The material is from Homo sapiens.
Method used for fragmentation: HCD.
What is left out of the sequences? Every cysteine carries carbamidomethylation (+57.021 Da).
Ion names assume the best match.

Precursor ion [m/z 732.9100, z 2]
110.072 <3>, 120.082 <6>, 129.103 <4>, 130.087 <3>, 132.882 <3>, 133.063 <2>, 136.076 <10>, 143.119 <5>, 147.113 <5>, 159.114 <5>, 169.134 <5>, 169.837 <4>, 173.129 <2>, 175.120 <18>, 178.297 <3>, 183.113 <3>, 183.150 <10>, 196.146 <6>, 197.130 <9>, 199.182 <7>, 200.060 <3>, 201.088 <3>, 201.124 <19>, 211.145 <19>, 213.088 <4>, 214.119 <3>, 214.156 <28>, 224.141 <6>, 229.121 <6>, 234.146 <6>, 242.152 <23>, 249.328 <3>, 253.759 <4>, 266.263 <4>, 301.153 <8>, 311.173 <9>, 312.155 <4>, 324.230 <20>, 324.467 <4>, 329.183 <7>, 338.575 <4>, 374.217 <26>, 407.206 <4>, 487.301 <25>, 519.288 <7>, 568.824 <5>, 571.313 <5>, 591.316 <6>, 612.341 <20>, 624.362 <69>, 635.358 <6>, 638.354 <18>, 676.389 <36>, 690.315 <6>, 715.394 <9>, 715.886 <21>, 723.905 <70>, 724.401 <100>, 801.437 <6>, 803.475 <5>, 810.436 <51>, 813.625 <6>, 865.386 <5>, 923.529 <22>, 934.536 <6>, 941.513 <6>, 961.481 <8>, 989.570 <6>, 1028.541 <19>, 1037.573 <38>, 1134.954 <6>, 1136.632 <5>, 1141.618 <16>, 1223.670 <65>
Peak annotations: 110.07 [H immonium], 173.13 [int LS-CO], 175.12 [y1], 183.11 [int LS-H2O], 201.12 [int LS], 214.12 [int VN], 214.16 [a2], 224.14 [b2-H2O], 242.15 [b2], 301.15 [int SVN], 311.17 [b3-H2O], 312.16 [b3-NH3], 329.18 [b3], 374.22 [y3], 487.30 [y4], 519.29 [y8++], 568.82 [y9++], 612.34 [y10++], 624.36 [y5], 638.35 [b6-NH3], 723.91 [precursor-H2O++], 724.40 [precursor-NH3++], 810.44 [y6], 923.53 [y7], 1037.57 [y8], 1136.63 [y9], 1223.67 [y10]
Best candidate: QLSVNLWHLAQR
ID confidence: 99%
Next best: -
Mods: none
Elemental formula: C66H105N21O17
Calculated monoisotopic mass: 1463.7997 Da
Error: +3.9 ppm
Source protein: VPS35 endosomal protein-sorting factor-like (VPS35L, Q7Z3J2)
Observed mass: 1463.805 Da
Order not fixed by the main ion series: Q1-L2, A10-Q11